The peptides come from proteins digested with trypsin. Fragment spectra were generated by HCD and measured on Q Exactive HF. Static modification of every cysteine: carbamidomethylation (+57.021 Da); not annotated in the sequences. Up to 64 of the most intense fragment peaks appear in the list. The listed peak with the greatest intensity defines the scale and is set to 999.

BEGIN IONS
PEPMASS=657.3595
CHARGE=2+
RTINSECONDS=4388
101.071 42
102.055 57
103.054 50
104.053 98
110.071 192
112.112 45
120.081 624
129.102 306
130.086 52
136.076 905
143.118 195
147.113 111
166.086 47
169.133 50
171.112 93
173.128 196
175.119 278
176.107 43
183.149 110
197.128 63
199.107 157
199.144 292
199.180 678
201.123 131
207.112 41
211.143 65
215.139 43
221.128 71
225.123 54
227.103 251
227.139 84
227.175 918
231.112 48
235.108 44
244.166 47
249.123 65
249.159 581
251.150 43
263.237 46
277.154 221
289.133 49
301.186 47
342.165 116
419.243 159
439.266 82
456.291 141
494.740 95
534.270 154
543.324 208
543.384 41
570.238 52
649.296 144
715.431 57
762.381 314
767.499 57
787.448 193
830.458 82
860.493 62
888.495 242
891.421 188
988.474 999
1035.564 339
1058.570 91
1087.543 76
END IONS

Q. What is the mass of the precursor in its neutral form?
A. Taking the proton mass 1.00728 off the m/z and then multiplying by 2 gives 1312.704 Da.

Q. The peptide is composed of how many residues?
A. The peptide has 11 residues.

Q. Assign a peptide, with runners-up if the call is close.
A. LLVPEIDDIMR
Conf.: almost certain

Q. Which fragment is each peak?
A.
988.474  y8
227.175  b2
199.180  a2
762.381  y6
175.119  y1
891.421  y7
419.243  y3
534.270  y4
649.296  y5
104.053  Imm-M
494.740  y8++
1087.543  y9
102.055  Imm-E
570.238  int. PEIDD
289.133  y2-NH3